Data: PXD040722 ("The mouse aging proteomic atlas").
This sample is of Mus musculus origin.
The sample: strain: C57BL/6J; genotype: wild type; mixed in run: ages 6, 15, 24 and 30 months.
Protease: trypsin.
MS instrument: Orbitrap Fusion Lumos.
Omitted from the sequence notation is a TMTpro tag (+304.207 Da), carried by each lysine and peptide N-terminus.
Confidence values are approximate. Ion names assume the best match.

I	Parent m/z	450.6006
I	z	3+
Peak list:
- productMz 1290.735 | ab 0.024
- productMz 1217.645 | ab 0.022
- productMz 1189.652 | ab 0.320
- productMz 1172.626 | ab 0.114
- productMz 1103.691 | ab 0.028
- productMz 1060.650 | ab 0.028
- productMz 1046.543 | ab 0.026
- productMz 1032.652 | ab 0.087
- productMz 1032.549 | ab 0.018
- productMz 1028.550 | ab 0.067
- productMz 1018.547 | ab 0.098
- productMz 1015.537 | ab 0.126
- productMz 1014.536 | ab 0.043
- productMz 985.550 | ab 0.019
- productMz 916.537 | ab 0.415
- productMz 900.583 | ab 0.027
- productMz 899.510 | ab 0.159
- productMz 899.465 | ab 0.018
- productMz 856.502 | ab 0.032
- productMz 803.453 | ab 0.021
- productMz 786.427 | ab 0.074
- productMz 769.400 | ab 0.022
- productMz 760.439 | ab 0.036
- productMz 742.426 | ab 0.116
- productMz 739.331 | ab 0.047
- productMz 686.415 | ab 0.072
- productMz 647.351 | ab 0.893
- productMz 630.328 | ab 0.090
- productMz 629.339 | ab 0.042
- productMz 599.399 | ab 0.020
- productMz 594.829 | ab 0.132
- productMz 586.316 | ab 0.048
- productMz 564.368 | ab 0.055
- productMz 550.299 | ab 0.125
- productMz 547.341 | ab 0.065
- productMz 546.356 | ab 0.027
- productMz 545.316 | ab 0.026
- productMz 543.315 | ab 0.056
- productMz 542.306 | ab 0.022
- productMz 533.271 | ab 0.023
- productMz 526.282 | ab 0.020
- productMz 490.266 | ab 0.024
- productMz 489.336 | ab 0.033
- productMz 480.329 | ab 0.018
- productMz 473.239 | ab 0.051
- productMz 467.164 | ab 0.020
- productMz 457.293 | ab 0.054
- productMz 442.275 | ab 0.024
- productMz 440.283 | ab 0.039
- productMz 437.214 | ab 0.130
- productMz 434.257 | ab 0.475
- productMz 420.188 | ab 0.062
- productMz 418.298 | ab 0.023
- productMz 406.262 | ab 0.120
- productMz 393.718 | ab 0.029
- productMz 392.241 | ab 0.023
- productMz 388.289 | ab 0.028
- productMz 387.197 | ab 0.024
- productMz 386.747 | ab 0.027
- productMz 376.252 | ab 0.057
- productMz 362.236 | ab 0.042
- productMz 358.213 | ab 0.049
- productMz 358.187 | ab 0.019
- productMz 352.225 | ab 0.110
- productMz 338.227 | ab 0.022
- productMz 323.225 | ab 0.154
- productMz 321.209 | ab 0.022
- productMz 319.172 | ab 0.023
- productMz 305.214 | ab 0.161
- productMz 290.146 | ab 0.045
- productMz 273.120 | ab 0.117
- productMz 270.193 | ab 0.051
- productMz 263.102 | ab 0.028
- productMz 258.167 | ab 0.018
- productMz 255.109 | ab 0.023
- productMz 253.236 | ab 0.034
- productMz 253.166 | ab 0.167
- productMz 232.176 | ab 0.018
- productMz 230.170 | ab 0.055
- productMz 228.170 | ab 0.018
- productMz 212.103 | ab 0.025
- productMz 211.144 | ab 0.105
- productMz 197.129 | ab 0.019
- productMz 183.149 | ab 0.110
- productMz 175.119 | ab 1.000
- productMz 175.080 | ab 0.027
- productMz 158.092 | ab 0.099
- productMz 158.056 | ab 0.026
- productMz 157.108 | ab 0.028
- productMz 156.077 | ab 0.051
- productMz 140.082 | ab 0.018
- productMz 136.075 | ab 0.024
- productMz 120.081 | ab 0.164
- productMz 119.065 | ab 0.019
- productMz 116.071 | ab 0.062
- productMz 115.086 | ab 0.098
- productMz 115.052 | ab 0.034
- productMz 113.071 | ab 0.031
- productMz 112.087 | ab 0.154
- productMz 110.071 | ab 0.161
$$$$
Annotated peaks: 175.119 = y1, 290.146 = y2, 437.214 = y3, 550.299 = y4, 647.351 = y5, 803.453 = y6, 916.537 = y7, 434.257 = b1, 547.341 = b2, 352.225 = b3(2+), 457.293 = b5(2+), 1060.650 = b6, 157.108 = y1-18, 158.092 = y1-17, 273.120 = y2-17, 420.188 = y3-17, 533.271 = y4-17, 629.339 = y5-18, 630.328 = y5-17, 786.427 = y6-17, 393.718 = y6-17(2+), 899.510 = y7-17, 686.415 = b3-17, 392.241 = b4-17(2+), 406.262 = a1, 1032.652 = a6, 183.149 = internal-PL-28, 211.144 = internal-PL, 263.102 = internal-FD, 270.193 = internal-LR, 358.213 = internal-PLF, 473.239 = internal-PLFD, 480.329 = internal-LRPL, 112.087 = immonium R-17, 120.081 = immonium F, 305.214 = tag ion
Sequence: ELRPLFDR
Certainty: 0.99
Mods: only the fixed ones
Chemical formula: C55[13C]7H101N15[15N]2O16
Monoisotopic mass: 1348.7788 Da
Error: +0.9 ppm
Share of listed intensity explained: 63%
Bond coverage: 7 of 7
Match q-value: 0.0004
Source protein: Collagen alpha-1(XIX) chain (Col19a1, Q0VF58)
Species: Mus musculus
Residues whose order the peaks leave open: none